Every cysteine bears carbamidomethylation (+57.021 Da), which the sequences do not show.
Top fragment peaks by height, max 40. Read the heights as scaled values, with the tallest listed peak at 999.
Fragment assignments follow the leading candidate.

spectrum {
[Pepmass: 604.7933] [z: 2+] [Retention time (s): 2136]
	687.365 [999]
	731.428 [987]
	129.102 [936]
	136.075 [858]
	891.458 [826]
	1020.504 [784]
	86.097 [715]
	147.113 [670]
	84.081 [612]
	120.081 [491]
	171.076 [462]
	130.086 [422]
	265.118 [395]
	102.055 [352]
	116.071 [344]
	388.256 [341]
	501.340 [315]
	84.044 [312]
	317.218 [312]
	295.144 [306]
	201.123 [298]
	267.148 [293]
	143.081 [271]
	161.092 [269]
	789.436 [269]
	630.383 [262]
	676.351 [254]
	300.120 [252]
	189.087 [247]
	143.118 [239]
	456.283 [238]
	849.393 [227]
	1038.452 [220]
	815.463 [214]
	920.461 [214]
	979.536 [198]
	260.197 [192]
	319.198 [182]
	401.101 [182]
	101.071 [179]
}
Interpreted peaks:
immonium E-H2O: 84.044
immonium K-NH3: 84.081
immonium L/I: 86.097
immonium E: 102.055
y(1)-H2O: 129.102
y(1)-NH3: 130.086
y(1): 147.113
a(2): 161.092
b(2)-H2O: 171.076
b(2): 189.087
y(2): 260.197
b(3)-H2O: 300.120
y(3): 317.218
y(4): 388.256
y(5): 501.340
y(6): 630.383
y(7): 731.428
y(8): 891.458
y(9): 1020.504
Assignment: STECTELAGIK - 0.99
Chemical formula: C49H85N13O20S | Share of listed intensity explained: 57% | Protein match: LTD domain-containing protein (A0A5K4FB57) | Position in protein: 362-372 | Observed mass: 1207.572 Da | Order not fixed by the main ion series: S1-T2

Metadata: Species sampled: Schistosoma mansoni. Reanalysis of shotgun proteomics data from dissected esophageal fragments of adult Schistosoma mansoni worms, aimed at characterising esophageal gland proteins (such as MEG proteins) as potential vaccine antigens. The original design compared esophageal fragments with the posterior male body as a reference proteome. Recorded for this sample: material: esophageal fragment of adult worm; time: adult, 45 days after mouse infection. Proteins were proteolysed with trypsin. Mass spectrometer: Q Exactive HF.